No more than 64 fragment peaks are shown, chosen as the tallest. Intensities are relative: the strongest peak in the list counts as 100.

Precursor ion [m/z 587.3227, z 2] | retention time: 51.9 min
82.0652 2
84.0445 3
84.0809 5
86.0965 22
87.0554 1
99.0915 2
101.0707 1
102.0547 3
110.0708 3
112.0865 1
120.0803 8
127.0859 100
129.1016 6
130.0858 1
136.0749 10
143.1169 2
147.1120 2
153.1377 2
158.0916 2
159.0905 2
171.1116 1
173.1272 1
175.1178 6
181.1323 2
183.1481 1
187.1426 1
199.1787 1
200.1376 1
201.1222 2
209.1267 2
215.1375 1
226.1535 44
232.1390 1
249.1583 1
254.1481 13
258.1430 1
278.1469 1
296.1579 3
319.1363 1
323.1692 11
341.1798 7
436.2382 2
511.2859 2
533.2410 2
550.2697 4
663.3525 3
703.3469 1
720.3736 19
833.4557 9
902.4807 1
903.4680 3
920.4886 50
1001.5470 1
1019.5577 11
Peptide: [+57.0215]-PVSLGINGFGR (prob. 0.80); something unlisted (prob. 0.20)
Fragment annotation: imm(L/I) (86.10); imm(N) (87.06); imm(R-NH3) (112.09); imm(F) (120.08); a_1+ (127.09); int(LG-CO) (143.12); y_1-NH3+ (158.09); int(LG) (171.11); int(SL-CO) (173.13); y_1+ (175.12); int(SL) (201.12); a_2+ (226.15); y_2+ (232.14); b_2+ (254.15); int(SLG) (258.14); int(NGF) (319.14); b_3-H2O+ (323.17); b_3+ (341.18); b_5+ (511.29); y_5-NH3+ (533.24); y_5+ (550.27); y_6+ (663.35); y_7-NH3+ (703.35); y_7+ (720.37); y_8+ (833.46); y_9-H2O+ (902.48); y_9-NH3+ (903.47); y_9+ (920.49); y_10-H2O+ (1001.55); y_10+ (1019.56)

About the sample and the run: The sample was prepared from Phaeodactylum tricornutum. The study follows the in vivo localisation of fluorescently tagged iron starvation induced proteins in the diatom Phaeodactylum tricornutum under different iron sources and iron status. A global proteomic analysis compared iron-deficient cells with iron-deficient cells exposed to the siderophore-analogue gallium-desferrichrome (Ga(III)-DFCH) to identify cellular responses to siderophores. The sample: material: cells. Cleaved with trypsin. These spectra were measured on Q Exactive Plus.